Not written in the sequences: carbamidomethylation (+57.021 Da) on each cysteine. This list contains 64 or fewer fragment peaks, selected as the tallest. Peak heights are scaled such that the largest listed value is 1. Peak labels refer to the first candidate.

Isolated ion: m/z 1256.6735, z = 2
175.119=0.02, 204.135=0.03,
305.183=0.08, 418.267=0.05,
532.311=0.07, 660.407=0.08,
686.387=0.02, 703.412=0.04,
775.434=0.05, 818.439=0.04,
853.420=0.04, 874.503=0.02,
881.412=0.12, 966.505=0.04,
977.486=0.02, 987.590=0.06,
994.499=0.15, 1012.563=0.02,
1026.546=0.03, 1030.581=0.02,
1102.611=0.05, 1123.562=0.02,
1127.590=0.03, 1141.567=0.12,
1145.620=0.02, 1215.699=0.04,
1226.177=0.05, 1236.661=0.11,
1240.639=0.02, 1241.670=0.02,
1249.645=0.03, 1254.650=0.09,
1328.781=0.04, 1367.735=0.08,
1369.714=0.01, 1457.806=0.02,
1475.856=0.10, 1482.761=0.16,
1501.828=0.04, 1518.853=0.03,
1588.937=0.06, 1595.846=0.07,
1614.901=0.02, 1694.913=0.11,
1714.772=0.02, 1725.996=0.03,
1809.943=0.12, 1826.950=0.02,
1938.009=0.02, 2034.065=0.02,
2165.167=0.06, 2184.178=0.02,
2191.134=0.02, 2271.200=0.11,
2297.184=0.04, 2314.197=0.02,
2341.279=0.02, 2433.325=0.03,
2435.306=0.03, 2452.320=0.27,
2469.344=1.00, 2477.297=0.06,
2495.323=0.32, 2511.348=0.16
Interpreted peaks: 204.135 -> y2 +GK; 305.183 -> y3 +T; 418.267 -> y4 +L; 532.311 -> y5 +N; 703.412 -> y6 +K[Carbamyl]; 818.439 -> y7 +D; 1145.620 -> y10 +DLV; 1518.853 -> y13 +FLL; 2314.197 -> y21; 881.412 -> b9; 994.499 -> b10 +L; 1141.567 -> b11 +F; 1254.650 -> b12 +L; 1367.735 -> b13 +L; 1482.761 -> b14 +D; 1595.846 -> b15 +L; 1694.913 -> b16 +V; 1809.943 -> b17 +D; 1241.670 -> y11-NH3; 1501.828 -> y13-NH3; 1614.901 -> y14-NH3; 2297.184 -> y21-NH3; 1123.562 -> b11-H2O; 2191.134 -> b20-NH3; 853.420 -> a9; 966.505 -> a10
Rank 1: VVSGGTENHLFLLDLVDK[Carbamyl]NLTGK
Reliability: very likely
PTMs: carbamylation on K18; Formula: C111H182N30O36; Bond coverage: 14 of 22; Precursor neutral mass: 2511.332 Da; Order not fixed by the main ion series: S3-H9, G22-K23

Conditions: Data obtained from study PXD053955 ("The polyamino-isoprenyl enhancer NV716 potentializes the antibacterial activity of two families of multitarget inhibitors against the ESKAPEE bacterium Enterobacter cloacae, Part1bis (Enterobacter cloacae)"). Taxon: Enterobacter cloacae. Conditions of this sample: strain: ATCC 23355; material: cell lysate; extract: streptavidin enrichment of click-labelled proteins. The proteins were cleaved with trypsin. Spectra from Q Exactive Plus. The peak lists were processed by MaxQuant, which moves fragments of known charge to their 1+ m/z.